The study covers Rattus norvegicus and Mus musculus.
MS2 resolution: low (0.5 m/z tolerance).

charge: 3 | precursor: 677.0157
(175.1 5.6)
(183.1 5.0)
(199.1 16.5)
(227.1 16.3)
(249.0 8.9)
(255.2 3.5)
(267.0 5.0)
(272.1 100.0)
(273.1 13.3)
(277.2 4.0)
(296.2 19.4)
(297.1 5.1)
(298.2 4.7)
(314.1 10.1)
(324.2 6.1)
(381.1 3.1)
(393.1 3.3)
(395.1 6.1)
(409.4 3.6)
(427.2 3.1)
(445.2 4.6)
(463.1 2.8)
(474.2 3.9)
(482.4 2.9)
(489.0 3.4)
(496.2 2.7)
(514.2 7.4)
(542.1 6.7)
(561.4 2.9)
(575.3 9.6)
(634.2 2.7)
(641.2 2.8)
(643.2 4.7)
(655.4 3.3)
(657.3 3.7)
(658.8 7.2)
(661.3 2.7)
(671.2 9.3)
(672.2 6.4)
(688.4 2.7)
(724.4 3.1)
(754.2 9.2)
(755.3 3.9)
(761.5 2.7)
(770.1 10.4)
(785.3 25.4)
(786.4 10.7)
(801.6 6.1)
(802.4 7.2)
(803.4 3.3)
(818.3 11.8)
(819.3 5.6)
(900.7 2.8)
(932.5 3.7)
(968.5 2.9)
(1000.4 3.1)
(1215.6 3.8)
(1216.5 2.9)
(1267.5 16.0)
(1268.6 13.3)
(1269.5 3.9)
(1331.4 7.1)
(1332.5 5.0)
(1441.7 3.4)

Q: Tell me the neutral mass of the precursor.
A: 2028.025 Da, obtained as 3 × (m/z − 1.00728).

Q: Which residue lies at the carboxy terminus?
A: The residue is arginine (R).

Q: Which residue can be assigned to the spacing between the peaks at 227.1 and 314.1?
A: Gap 87.0: serine (S), residue mass 87.0.

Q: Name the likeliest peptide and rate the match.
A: LLSLPPEAFEM[Oxidation]PLTSDPR
How sure: almost certain, 99%
Other possibilities: none

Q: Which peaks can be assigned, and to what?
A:
- y(1), 175.1
- a(2), 199.1
- b(2), 227.1
- y(2)-NH3, 255.2
- y(2), 272.1
- b(3)-H2O, 296.2
- b(3), 314.1
- y(7)^2, 393.1
- b(4), 427.2
- y(4), 474.2
- y(5), 575.3
- y(6), 688.4
- y(7), 785.3
- y(7) isotope, 786.4
- y(8), 932.5
- b(9), 968.5

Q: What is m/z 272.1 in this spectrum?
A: Ion: y(2). m/z: 272.1. Corresponds to the last 2 residues (PR), charge 1+.